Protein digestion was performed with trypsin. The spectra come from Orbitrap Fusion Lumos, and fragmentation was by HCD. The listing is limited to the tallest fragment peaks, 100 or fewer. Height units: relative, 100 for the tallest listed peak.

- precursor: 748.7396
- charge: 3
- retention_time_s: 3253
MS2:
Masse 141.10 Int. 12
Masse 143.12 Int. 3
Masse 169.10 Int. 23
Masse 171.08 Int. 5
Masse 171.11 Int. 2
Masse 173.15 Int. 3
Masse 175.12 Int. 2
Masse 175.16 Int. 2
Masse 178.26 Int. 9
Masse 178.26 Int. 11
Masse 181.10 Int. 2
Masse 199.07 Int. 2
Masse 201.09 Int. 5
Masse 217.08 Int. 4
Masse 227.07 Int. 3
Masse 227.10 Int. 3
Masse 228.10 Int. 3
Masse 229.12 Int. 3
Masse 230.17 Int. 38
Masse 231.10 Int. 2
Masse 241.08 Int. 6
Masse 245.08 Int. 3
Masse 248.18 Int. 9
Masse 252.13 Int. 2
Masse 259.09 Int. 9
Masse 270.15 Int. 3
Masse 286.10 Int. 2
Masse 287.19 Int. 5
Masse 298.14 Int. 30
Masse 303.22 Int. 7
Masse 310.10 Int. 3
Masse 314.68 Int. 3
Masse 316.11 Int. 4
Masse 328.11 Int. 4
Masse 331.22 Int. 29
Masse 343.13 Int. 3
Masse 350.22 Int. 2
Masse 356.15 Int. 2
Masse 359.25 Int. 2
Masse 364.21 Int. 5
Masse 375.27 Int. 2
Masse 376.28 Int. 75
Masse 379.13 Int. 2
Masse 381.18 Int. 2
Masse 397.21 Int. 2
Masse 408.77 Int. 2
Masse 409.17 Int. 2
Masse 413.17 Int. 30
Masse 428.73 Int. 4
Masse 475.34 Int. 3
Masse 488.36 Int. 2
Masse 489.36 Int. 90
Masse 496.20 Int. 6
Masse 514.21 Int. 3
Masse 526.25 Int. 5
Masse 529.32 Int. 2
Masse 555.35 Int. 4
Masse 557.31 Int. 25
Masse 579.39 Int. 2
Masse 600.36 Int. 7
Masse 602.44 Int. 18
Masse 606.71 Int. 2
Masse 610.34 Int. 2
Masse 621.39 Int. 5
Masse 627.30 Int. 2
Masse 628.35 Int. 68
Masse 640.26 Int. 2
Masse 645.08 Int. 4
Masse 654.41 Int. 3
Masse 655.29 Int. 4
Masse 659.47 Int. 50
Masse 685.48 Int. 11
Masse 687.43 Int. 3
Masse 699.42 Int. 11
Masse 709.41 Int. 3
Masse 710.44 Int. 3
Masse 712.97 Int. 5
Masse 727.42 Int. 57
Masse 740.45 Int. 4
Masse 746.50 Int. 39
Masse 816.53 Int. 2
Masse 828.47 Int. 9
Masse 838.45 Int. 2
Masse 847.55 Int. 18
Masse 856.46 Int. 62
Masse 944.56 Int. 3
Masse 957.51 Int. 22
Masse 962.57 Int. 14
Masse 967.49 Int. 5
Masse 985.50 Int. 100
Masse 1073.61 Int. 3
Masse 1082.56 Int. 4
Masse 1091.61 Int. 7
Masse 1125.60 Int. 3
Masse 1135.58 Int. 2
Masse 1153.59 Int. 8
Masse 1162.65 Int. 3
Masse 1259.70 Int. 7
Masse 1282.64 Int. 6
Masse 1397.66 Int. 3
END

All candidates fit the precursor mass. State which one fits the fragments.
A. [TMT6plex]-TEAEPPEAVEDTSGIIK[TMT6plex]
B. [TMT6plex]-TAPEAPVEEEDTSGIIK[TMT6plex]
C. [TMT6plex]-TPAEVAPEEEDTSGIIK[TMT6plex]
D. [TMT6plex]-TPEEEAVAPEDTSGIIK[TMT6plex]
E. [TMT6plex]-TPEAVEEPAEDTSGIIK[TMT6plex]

[TMT6plex]-TPEAVEEPAEDTSGIIK[TMT6plex], choice E.

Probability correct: 99%
Annotated peaks: y1 376.28, y2 489.36, y3 602.44, y4 659.47, y5 746.50, y6 847.55, y7 962.57, y8 1091.61, y9 1162.65, y10 1259.70, b1 331.22, b3 557.31, b4 628.35, b5 727.42, b6 856.46, b7 985.50, b8 1082.56, b9 1153.59, b10 1282.64, b11 1397.66, y1-NH3 359.25, y7-H2O 944.56, y8-H2O 1073.61, b4-H2O 610.34, b5-H2O 709.41, b6-H2O 838.45, b7-H2O 967.49, b9-H2O 1135.58, a1 303.22, a3 529.32, a4 600.36, a5 699.42, a6 828.47, a7 957.51, a9 1125.60, int. PA-CO 141.10, int. AV-CO 143.12, int. PA 169.10, int. AV 171.11, int. DT-H2O 199.07, int. EA 201.09, int. DT 217.08, int. ED-H2O 227.07, int. PE 227.10, int. VE 229.12, int. EE-CO 231.10, int. EE-H2O 241.08, int. ED 245.08, int. EE 259.09, int. PEA 298.14, int. AED 316.11, int. EEP 356.15, int. PEAV 397.21, int. PAED 413.17, int. PAEDT 514.21, int. PEAVE 526.25, int. PEAVEE 655.29, whole tag 230.17